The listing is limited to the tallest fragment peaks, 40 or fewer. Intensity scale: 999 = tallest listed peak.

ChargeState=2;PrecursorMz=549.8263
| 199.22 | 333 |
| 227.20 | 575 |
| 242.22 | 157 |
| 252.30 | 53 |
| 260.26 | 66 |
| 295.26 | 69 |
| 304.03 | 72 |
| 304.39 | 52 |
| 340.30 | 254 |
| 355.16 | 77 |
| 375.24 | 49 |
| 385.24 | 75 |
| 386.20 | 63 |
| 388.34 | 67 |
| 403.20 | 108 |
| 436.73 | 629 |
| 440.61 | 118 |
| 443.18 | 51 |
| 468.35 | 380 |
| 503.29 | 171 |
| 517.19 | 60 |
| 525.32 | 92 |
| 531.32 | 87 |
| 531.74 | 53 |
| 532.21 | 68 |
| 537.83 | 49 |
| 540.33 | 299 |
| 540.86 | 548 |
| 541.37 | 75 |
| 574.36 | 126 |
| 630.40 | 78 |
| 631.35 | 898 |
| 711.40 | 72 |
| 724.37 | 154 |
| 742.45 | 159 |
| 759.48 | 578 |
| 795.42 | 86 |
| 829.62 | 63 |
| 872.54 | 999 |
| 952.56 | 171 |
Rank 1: LLLQGADQLK
ID confidence: 99%
PTMs: none; Molecular formula: C49H87N13O15; Monoisotopic mass: 1097.6445 Da; Source protein: cGMP-dependent protein kinase (AB1Y20_023528, A0AB34JF10); Neutral mass: 1097.638 Da; Residues the ladder does not order: none
Identified fragments:
mz,ion
260.26,y2
388.34,y3
503.29,y4
574.36,y5
631.35,y6
759.48,y7
872.54,y8
436.73,y8²⁺
227.20,b2
340.30,b3
468.35,b4
525.32,b5
711.40,b7
952.56,b9
242.22,y2-H2O
742.45,y7-NH3
199.22,a2
540.86,prec-H2O²⁺

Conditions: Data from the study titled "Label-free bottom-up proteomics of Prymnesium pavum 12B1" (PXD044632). Origin (species): Prymnesium parvum. Sample conditions: strain: 12B1; material: lyophilized cell pellet; extract: tryptic peptides (urea/SDS lysate). Cleaved with trypsin. Spectra were acquired by CID fragmentation; the instrument was Orbitrap Fusion. Low-resolution MS/MS; allow 0.5 m/z on fragment masses.